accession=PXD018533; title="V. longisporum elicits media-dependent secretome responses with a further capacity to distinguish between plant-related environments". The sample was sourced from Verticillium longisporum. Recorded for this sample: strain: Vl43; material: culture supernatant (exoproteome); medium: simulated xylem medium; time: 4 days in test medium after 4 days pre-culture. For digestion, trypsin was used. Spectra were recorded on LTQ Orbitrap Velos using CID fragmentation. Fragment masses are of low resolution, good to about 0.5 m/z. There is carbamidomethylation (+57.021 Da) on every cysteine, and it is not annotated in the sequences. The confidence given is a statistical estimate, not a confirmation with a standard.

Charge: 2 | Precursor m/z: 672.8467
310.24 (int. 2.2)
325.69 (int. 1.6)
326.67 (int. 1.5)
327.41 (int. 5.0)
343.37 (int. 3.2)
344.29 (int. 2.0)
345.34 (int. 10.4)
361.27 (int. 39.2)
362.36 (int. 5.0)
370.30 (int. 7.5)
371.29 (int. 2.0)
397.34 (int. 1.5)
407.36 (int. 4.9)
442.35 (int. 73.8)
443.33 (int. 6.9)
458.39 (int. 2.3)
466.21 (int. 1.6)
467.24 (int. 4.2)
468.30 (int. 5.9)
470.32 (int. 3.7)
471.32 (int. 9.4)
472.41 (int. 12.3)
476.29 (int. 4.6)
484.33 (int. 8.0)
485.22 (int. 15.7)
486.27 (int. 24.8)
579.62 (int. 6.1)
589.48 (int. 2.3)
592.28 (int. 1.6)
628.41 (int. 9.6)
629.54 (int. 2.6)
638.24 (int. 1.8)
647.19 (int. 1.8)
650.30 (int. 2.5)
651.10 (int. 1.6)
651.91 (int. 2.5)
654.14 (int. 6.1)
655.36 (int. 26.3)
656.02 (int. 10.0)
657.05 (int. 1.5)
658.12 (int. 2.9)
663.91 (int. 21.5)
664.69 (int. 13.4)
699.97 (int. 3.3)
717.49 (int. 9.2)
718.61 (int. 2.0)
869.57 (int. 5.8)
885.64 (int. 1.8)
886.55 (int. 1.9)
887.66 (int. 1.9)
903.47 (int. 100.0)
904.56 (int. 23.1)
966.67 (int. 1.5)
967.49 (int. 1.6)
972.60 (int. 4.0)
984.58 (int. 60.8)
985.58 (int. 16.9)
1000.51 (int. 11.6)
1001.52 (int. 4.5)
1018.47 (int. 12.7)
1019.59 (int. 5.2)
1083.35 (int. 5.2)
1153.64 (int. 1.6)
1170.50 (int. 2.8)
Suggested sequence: GLRN(+0.98)GEQLDVSR, very high
Calculated monoisotopic mass: 1343.6793 Da
Precursor error: -0.4 ppm
Matched intensity: 67%
Bond coverage: 6 of 11
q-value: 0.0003
Ions assigned: {"903.47": "y8", "442.35": "b4", "984.58": "b9", "361.27": "y3", "904.56": "y8 isotope", "663.91": "precursor-H2O(2+)", "985.58": "b9 isotope", "1018.47": "y9", "1000.51": "y9-H2O", "628.41": "b6", "471.32": "a5", "717.49": "y6", "443.33": "b4 isotope", "869.57": "b8", "1019.59": "y9 isotope", "362.36": "y3 isotope", "327.41": "b3", "476.29": "y4", "343.37": "y3-H2O", "629.54": "b6 isotope", "589.48": "y5", "458.39": "y4-H2O", "310.24": "b3-NH3", "718.61": "y6 isotope"}